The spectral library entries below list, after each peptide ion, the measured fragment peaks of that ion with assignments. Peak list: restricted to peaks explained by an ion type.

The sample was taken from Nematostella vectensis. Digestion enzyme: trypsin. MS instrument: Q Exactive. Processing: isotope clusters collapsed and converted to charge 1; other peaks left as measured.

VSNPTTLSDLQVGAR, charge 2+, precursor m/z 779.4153
171.11, 7 <int PT-CO>;
175.12, 7 <y1>;
181.10, 4 <int PT-H2O>;
187.11, 4 <b2>;
199.11, 6 <int PT>;
212.10, 5 <int NP>;
282.14, 7 <int PTT-H2O>;
283.14, 8 <b3-H2O>;
285.16, 3 <int QVG>;
300.15, 4 <int PTT>;
301.15, 6 <b3>;
303.18, 16 <y3>;
402.25, 9 <y4>;
413.24, 3 <int PTTL>;
530.30, 9 <y5>;
582.29, 3 <b6-H2O>;
643.39, 25 <y6>;
677.36, 4 <y13-H2O++>;
758.42, 18 <y7>;
845.45, 72 <y8>;
958.53, 40 <y9>;
1041.57, 5 <y10-H2O>;
1059.58, 41 <y10>;
1160.63, 10 <y11>;
1239.67, 11 <y12-H2O>;
1257.68, 100 <y12>;
1354.70, 2 <y13-NH3>;
1371.72, 3 <y13>
ID confidence: 99%

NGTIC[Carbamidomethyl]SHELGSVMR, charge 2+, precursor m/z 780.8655
110.07, 11 <H immonium>;
172.07, 14 <b2>;
175.12, 19 <y1>;
255.11, 42 <b3-H2O>;
273.12, 22 <b3>;
306.16, 5 <y2>;
368.19, 13 <b4-H2O>;
405.23, 5 <y3>;
492.26, 4 <y4>;
508.25, 5 <y9++>;
549.28, 29 <y5>;
644.82, 15 <y11++>;
662.37, 30 <y6>;
686.33, 5 <y12-H2O++>;
770.33, 4 <b7>;
771.86, 16 <prec-H2O++>;
772.36, 41 <prec-NH3++>;
791.41, 28 <y7>;
899.37, 10 <b8>;
928.47, 29 <y8>;
1012.45, 4 <b9>;
1015.50, 49 <y9>;
1175.53, 100 <y10>;
1288.63, 22 <y11>;
1389.65, 10 <y12>;
1446.68, 15 <y13>
ID confidence: 99%